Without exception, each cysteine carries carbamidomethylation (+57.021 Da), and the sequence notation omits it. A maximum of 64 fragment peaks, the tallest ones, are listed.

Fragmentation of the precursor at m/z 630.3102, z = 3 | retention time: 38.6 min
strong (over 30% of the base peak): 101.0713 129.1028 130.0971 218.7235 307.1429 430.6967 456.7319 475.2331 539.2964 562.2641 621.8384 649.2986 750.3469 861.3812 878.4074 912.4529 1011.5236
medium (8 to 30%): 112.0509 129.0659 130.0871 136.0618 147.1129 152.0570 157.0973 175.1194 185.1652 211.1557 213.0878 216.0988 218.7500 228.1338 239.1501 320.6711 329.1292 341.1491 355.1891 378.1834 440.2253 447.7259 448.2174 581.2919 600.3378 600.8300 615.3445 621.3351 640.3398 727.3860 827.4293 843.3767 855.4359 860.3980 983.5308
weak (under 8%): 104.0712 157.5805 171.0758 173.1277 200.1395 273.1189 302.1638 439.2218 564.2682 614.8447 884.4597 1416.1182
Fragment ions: y1 at 147.1129, y2 at 307.1429, y3 at 378.1834, y4 at 475.2331, y5 at 562.2641, y6 at 649.2986, y7 at 750.3469, y8 at 878.4074, b4 at 440.2253, b5 at 539.2964, b6 at 640.3398, b6++ at 320.6711, b7 at 727.3860, b8 at 855.4359, b9 at 912.4529, b9++ at 456.7319, b10 at 1011.5236, y1-H2O at 129.1028, y1-NH3 at 130.0871, y5-NH3++ at 273.1189, y8-H2O at 860.3980, y8-NH3 at 861.3812, y8-H2O++ at 430.6967, b7-H2O++ at 355.1891, b9-H2O++ at 447.7259, b9-NH3++ at 448.2174, a9 at 884.4597, a10 at 983.5308, internal GV at 157.0973, internal VQ-CO at 200.1395, internal SQ at 216.0988, internal VQ at 228.1338, internal PAC at 329.1292, imm(Q) at 101.0713
ID: RGPEVTSQGVQTSSPACK
Probability correct: 0.99
Mods: only the fixed ones; Error: -1.1 ppm; Bonds covered: 14 of 17; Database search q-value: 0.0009

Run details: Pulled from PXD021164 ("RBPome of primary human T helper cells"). Sample: Homo sapiens. Experimental condition: material: CD4+ T helper cells (TH0 culture); treatment: UV crosslinking; extract: oligo-dT RNA interactome capture eluate, RNase treated. The protease used was trypsin. The instrument was Q Exactive HF, and the fragmentation method was HCD.